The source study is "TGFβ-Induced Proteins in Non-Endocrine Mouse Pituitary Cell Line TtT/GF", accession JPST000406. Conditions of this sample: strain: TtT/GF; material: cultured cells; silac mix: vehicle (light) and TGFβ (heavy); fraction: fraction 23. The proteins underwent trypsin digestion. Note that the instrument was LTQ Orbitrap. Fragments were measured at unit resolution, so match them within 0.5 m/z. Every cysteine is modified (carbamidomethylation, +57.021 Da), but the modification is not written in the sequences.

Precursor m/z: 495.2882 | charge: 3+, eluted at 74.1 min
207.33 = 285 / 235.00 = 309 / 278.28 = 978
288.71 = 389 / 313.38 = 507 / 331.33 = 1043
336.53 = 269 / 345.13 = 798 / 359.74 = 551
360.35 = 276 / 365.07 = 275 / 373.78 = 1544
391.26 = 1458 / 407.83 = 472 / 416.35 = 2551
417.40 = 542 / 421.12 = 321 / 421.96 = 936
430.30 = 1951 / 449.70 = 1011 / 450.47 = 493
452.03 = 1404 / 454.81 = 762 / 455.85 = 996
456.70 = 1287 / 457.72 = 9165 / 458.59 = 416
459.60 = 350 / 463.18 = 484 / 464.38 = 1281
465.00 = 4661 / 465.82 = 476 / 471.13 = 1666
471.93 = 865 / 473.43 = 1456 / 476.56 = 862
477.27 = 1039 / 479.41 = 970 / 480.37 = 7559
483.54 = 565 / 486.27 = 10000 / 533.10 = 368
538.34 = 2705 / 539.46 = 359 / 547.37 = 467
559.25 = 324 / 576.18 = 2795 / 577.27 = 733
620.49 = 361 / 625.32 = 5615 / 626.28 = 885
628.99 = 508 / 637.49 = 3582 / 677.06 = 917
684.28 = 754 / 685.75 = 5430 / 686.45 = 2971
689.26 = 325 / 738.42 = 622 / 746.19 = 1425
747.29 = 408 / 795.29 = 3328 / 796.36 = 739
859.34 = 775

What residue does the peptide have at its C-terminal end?
Arginine (R)

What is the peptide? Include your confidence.
LPNNHIGISFIPR[+6.0201]
How sure: high

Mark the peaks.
{"278.28": "y2", "391.26": "y3", "538.34": "y4", "625.32": "y5", "738.42": "y6", "795.29": "y7", "454.81": "y8(2+)", "637.49": "y11(2+)", "685.75": "y12(2+)", "457.72": "y12(3+)", "576.18": "b5", "689.26": "b6", "345.13": "b6(2+)", "746.19": "b7", "373.78": "b7(2+)", "859.34": "b8", "430.30": "b8(2+)", "547.37": "b10(2+)", "559.25": "b5-NH3", "539.46": "y4 iso1", "577.27": "b5 iso1", "626.28": "y5 iso1", "747.29": "b7 iso1", "796.36": "y7 iso1"}